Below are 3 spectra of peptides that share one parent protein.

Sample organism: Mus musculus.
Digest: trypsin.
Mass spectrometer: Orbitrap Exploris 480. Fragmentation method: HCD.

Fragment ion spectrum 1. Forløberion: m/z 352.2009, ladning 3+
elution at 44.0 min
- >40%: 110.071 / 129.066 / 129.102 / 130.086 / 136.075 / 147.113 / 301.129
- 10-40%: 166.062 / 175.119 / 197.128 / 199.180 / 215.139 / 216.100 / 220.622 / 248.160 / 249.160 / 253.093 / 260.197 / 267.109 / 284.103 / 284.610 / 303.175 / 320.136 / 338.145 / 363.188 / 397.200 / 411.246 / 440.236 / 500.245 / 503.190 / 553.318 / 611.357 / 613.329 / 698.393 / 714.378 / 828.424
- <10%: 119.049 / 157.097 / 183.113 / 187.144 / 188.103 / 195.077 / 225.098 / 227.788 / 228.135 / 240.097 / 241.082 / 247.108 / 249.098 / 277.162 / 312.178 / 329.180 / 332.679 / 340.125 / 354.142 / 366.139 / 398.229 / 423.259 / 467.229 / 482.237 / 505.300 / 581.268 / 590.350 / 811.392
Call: IINTIHDTK, 0.99
Matched peaks:
mz,ion
110.071,imm. H
129.102,y1-H2O
130.086,y1-NH3
147.113,y1
199.180,a2
248.160,y2
329.180,int(INT)
354.142,int(HDT)
363.188,y3
482.237,y4-H2O
500.245,y4
613.329,y5
714.378,y6
811.392,y7-NH3
828.424,y7

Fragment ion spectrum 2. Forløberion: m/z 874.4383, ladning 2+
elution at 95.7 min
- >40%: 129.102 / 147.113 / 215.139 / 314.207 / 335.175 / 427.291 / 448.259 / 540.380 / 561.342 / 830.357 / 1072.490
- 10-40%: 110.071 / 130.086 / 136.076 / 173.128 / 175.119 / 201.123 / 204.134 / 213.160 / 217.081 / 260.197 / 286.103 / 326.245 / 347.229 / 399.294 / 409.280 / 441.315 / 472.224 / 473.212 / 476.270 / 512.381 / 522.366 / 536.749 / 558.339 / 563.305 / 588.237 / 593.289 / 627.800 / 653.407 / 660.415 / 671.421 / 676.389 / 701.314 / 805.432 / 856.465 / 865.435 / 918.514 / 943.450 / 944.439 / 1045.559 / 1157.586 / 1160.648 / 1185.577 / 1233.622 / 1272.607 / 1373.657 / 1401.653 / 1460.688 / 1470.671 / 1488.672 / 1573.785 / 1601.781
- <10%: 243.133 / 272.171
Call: SNRDDLELELSESLK, 0.99
Matched peaks:
mz,ion
129.102,y1-H2O
130.086,y1-NH3
147.113,y1
173.128,int(LS-CO)
201.123,int(LS)
215.139,int(LE-CO)
217.081,int(SE)
243.133,int(LE)
260.197,y2
347.229,y3
472.224,b8++
473.212,b4
476.270,y4
536.749,b9++
563.305,y5
588.237,b5
593.289,b10++
627.800,b11-H2O++
676.389,y6
701.314,b6
805.432,y7
830.357,b7
865.435,precursor-H2O++
918.514,y8
943.450,b8
1072.490,b9
1157.586,a10
1160.648,y10
1185.577,b10
1272.607,b11
1373.657,y12-NH3
1401.653,b12
1460.688,a13
1470.671,b13-H2O
1488.672,b13
1601.781,b14

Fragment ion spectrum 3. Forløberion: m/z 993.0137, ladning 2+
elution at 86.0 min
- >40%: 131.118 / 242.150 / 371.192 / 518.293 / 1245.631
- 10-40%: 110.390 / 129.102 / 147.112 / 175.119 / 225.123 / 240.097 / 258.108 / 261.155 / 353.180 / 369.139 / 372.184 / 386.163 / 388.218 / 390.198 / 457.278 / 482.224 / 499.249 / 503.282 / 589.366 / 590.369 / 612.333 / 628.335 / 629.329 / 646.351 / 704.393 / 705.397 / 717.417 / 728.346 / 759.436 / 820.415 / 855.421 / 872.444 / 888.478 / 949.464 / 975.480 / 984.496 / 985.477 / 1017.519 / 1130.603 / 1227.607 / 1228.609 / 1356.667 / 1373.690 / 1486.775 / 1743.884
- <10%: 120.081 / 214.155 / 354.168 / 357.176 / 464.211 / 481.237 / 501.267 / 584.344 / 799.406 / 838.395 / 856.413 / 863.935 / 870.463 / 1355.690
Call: LQEQLQDLEELQKENK, 0.99
Matched peaks:
mz,ion
129.102,y1-H2O
147.112,y1
214.155,a2
225.123,b2-NH3
240.097,int(QE-H2O)
242.150,b2
258.108,int(QE)
261.155,y2
353.180,b3-H2O
354.168,b3-NH3
357.176,int(LQD)
371.192,b3
372.184,y3-H2O
390.198,y3
481.237,b4-H2O
482.224,b4-NH3
499.249,b4
501.267,y4-NH3
518.293,y4
612.333,b5
628.335,y5-H2O
629.329,y5-NH3
646.351,y5
759.436,y6
799.406,y13-NH3++
838.395,b7-NH3
855.421,b7
863.935,y14-NH3++
870.463,y7-H2O
872.444,y14++
888.478,y7
984.496,precursor-NH3++
1017.519,y8
1130.603,y9
1228.609,y10-NH3
1245.631,y10
1355.690,y11-H2O
1356.667,y11-NH3
1373.690,y11
1486.775,y12
1743.884,y14

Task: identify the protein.
Nuclear mitotic apparatus protein 1 (Numa1, E9Q7G0).